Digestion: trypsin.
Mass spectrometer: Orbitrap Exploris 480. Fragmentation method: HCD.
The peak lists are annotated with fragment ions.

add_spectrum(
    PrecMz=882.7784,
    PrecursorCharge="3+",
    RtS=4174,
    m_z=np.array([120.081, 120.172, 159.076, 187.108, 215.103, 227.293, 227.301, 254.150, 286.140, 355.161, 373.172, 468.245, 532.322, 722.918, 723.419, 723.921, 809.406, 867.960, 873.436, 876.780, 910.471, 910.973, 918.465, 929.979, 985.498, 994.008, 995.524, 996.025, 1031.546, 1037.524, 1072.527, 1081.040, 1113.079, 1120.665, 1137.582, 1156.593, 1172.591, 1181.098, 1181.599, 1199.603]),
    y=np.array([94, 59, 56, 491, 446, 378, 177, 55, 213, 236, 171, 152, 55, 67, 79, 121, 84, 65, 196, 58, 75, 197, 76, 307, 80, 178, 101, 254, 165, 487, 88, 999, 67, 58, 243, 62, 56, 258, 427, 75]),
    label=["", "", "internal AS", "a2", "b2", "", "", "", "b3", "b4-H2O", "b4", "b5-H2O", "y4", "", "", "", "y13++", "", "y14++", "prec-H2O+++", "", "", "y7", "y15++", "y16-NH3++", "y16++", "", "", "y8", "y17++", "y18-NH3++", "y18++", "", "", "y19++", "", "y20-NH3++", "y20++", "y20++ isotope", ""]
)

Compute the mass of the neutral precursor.
From (m/z − 1.00728) × 3 we get 2645.313 Da.

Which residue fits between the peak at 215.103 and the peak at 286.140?
The interval measures 71.037 and matches alanine (A), residue mass 71.037.

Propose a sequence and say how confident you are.
DVASLSSQLQDTQELLQEETRQK
ID confidence: firm, 99%